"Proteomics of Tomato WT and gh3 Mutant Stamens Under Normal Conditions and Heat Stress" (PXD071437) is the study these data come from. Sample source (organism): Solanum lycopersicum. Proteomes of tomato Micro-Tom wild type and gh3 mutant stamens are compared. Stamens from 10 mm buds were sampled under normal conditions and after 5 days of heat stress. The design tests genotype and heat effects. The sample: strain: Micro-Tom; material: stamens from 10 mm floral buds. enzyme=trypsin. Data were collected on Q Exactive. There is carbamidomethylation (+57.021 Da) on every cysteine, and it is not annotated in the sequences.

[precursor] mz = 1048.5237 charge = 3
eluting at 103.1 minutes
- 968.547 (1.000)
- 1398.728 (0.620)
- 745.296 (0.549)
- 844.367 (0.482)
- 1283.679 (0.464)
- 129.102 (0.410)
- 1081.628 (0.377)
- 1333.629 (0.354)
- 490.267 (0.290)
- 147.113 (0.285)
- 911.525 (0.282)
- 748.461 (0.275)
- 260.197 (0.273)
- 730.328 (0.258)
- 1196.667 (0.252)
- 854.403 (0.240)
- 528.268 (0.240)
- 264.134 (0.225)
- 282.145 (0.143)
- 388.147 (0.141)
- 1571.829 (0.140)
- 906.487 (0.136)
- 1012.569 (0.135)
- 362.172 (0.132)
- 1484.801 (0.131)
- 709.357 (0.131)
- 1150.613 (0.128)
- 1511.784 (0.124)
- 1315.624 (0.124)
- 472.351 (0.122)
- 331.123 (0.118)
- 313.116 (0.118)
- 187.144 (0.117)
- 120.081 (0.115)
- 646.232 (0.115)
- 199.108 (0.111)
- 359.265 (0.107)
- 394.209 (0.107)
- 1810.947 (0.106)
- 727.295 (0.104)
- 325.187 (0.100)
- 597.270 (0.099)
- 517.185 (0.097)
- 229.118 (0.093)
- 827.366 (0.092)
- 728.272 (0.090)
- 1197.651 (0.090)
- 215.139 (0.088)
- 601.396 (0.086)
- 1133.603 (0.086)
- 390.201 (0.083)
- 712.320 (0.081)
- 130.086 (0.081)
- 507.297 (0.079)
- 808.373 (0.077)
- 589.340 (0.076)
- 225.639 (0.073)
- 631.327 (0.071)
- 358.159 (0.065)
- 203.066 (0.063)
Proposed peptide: DSQGEEVVKPYTPTTLDSDIGYFELVIK - 99%
Mods: none; Molecular formula: C142H219N31O49; Bonds covered: 21 of 27; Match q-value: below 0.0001; Source protein: NADH-cytochrome b5 reductase (LOC101262269, A0A3Q7IM46); Location: 87-114; Protein's organism: Solanum lycopersicum; Measured neutral mass: 3142.549 Da
Interpreted peaks:
- y(1), 147.113
- y(2), 260.197
- y(3), 359.265
- y(4), 472.351
- y(5), 601.396
- y(6), 748.461
- y(7), 911.525
- y(8), 968.547
- y(9), 1081.628
- y(10), 1196.667
- y(11), 1283.679
- y(12), 1398.728
- y(13), 1511.784
- y(16), 1810.947
- y(20)^2, 1150.613
- b(2), 203.066
- b(3), 331.123
- b(4), 388.147
- b(5), 517.185
- b(6), 646.232
- b(7), 745.296
- b(8), 844.367
- b(12), 1333.629
- y(1)-H2O, 129.102
- y(1)-NH3, 130.086
- b(3)-H2O, 313.116
- b(7)-H2O, 727.295
- b(7)-NH3, 728.272
- b(12)-H2O, 1315.624
- b(15)-NH3^2, 808.373
- int. TL-CO, 187.144
- int. TP, 199.108
- int. TL, 215.139
- int. EV, 229.118
- int. EEV, 358.159
- int. PYT, 362.172
- int. FEL, 390.201
- int. KPYT, 490.267
- int. PTTLD, 528.268
- immonium F, 120.081
Another precursor seems to contribute: NPLSISPDLFPIGVIQEEK (2+), giving b(3) 325.187, y(9) 1012.569, y(13) 1484.801, y(14) 1571.829